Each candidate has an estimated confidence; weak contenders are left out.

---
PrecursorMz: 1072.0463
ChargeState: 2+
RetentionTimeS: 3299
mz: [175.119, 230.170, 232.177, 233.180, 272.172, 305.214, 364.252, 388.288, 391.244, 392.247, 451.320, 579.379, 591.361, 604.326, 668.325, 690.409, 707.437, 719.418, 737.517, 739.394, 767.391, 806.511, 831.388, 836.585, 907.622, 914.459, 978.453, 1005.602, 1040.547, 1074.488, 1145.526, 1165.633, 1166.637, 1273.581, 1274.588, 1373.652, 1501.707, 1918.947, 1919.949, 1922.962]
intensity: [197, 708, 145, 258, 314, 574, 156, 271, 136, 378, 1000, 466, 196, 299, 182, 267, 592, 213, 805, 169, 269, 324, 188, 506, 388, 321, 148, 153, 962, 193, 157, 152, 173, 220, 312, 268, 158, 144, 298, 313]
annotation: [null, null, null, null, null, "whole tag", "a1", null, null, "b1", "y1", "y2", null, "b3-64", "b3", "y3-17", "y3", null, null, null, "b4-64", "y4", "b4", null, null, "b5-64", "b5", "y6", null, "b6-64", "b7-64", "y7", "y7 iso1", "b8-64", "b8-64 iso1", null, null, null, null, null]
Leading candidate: [+304.2071]-SM[+15.9949]EYFC[+57.0215]AQVQQK[+304.2071] (99%)
Precursor error: +2.1 ppm
Matched intensity: 50%
Measured neutral mass: 2142.078 Da

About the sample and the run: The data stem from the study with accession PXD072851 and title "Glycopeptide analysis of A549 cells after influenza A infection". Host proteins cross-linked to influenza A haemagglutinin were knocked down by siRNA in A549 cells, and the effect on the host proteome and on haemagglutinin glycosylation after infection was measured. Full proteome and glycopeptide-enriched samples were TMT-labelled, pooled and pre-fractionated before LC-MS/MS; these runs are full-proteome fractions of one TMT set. Conditions of this sample: organism: Homo sapiens; influenza A virus; strain: A549; material: cells; fraction: F14. Peptides were generated by digestion with trypsin. Which fragmentation method? HCD.